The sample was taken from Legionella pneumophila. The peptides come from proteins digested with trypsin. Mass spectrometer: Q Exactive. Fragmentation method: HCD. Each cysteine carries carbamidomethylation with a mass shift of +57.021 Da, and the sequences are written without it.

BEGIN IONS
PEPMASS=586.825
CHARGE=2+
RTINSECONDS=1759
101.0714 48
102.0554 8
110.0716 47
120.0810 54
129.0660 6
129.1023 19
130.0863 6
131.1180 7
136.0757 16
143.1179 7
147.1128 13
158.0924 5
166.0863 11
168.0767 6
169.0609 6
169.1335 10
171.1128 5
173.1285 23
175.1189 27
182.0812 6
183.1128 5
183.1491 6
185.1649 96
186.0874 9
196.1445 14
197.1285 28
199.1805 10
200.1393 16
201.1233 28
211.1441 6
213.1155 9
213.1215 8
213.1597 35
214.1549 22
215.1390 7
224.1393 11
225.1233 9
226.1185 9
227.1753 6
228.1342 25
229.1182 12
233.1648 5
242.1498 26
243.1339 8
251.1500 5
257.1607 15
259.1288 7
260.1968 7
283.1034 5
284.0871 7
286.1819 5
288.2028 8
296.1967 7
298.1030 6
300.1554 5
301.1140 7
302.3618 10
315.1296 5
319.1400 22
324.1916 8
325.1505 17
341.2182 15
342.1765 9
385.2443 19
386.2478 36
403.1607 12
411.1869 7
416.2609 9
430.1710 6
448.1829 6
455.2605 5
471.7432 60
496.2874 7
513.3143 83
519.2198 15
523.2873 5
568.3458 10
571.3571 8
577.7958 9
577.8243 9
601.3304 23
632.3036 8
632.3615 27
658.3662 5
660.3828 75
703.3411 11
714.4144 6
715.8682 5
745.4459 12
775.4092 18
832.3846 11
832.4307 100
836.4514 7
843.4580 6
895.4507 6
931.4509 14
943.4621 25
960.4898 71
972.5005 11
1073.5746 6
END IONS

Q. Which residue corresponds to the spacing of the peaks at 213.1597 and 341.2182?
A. The distance between the peaks is 128.0585, which fits the residue mass of glutamine (Q), 128.0586.

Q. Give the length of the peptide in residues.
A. 10 residues.

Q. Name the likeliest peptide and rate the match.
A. VLQGDFPQLR
Chance of being right: 99%
Alternative assignments: n/a

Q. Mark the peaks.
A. y1 = 175.1189 | y2 = 288.2028 | y3 = 416.2609 | y4 = 513.3143 | y5 = 660.3828 | y6 = 775.4092 | y7 = 832.4307 | y8 = 960.4898 | y9 = 1073.5746 | b2 = 213.1597 | b3 = 341.2182 | y1-17 = 158.0924 | y4-17 = 496.2874 | y8-17 = 943.4621 | y8-18^2+ = 471.7432 | b3-17 = 324.1916 | a2 = 185.1649 | precursor-18^2+ = 577.8243 | int QG = 186.0874 | int LQ-28 = 214.1549 | int PQ = 226.1185 | int LQ = 242.1498 | int QGD = 301.1140 | int QGDF = 448.1829 | immonium Q = 101.0714 | immonium F = 120.0810

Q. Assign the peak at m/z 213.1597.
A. For m/z 213.1597, the assignment is b2: the first 2 residues (VL), charge 1+.

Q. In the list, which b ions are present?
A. b2 and b3.